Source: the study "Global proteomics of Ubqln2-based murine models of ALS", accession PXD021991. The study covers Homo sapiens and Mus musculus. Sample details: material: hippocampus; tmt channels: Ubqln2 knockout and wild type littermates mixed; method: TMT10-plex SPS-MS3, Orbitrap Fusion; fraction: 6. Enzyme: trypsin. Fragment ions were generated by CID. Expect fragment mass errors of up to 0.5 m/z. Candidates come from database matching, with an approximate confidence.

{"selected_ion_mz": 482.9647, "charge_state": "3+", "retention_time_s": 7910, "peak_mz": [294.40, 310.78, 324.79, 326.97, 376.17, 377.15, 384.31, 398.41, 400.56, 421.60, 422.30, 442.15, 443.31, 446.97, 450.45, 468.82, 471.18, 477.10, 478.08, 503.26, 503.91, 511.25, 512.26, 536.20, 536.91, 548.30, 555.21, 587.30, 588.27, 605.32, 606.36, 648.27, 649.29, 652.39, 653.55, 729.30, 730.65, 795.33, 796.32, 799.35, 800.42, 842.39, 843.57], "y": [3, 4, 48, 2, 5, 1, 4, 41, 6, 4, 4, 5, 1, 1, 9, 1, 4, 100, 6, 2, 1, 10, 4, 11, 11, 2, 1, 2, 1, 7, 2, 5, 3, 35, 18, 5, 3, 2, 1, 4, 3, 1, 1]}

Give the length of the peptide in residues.
The peptide has 11 residues.

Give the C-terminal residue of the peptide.
Arginine, R.

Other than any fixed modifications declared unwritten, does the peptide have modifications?
Yes, this peptide has a TMT 6/10/11-plex tag on the N-terminus.

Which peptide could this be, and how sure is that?
[+229.1629]-APLHFPIPAVR
Reliability: 0.99
Lower-ranked matches: n/a

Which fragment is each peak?
324.79  b4(2+)
398.41  b5(2+)
442.15  y4
443.31  y4+i
477.10  parent-H2O(3+)
503.26  b7(2+)
511.25  b3
512.26  b3+i
587.30  b9(2+)
648.27  b4
649.29  b4+i
652.39  y6
653.55  y6+i
795.33  b5
796.32  b5+i
799.35  y7

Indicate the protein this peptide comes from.
Autophagy-related protein 2 homolog B (Atg2b, Q80XK6, Mus musculus), residues 1536 to 1546.

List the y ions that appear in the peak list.
y4, y6 and y7.